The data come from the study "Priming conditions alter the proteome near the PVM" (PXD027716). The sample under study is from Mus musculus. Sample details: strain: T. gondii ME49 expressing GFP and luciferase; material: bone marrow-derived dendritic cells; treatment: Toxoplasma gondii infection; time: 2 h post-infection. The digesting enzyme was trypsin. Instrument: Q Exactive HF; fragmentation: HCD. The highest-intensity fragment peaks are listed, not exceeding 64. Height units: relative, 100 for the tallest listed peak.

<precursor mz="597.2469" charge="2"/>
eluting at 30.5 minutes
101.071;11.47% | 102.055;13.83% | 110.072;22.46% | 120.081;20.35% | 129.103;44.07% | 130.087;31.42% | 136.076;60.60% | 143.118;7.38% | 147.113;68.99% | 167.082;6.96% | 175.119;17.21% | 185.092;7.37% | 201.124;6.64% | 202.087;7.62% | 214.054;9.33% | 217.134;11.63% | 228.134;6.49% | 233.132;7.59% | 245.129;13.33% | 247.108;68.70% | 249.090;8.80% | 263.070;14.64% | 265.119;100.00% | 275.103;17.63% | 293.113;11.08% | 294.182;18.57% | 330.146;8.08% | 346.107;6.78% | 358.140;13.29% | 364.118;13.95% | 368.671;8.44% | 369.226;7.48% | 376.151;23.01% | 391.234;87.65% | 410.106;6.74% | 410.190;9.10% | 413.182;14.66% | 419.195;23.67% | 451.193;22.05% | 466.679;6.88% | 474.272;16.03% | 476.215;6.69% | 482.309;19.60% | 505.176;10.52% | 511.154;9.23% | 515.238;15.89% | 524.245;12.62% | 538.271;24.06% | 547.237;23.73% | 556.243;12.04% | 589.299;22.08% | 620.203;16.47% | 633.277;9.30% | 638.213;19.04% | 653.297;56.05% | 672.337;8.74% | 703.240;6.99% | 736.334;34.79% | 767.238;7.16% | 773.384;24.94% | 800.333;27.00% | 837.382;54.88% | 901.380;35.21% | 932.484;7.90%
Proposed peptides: {"EYTM[+15.9949]DM[+15.9949]PFK": "confident, 99%"}
Chemical formula: C52H76N10O18S2
Monoisotopic mass: 1192.4780 Da
Error: +1.0 ppm
Share of listed intensity explained: 68%
Bonds covered: 7 of 8
Protein match: Leukocyte elastase inhibitor (Serpinb9, O08797)
Residues: 178-186
Organism: Mus musculus
Order not shown by the fragments: E1-Y2
Marked peaks: 147.11 [y1 +K], 294.18 [y2 +F], 391.23 [y3 +P], 538.27 [y4 +M[+15.9949]], 653.30 [y5 +D], 800.33 [y6 +M[+15.9949]], 901.38 [y7 +T], 451.19 [y7(2+)], 293.11 [b2 +EY], 129.10 [y1-18], 130.09 [y1-17], 474.27 [y4-64], 589.30 [y5-64], 736.33 [y6-64], 837.38 [y7-64], 419.20 [y7-64(2+)], 275.10 [b2-18], 376.15 [b3-18], 638.21 [b5-18], 102.06 [a1], 265.12 [a2], 217.13 [int(PF-28)], 245.13 [int(PF)], 249.09 [int(TM[+15.9949])], 263.07 [int(M[+15.9949]D)], 346.11 [int(TM[+15.9949]D-18)], 364.12 [int(TM[+15.9949]D)], 410.11 [int(M[+15.9949]DM[+15.9949])], 511.15 [int(TM[+15.9949]DM[+15.9949])], 120.08 [immonium F], 136.08 [immonium Y]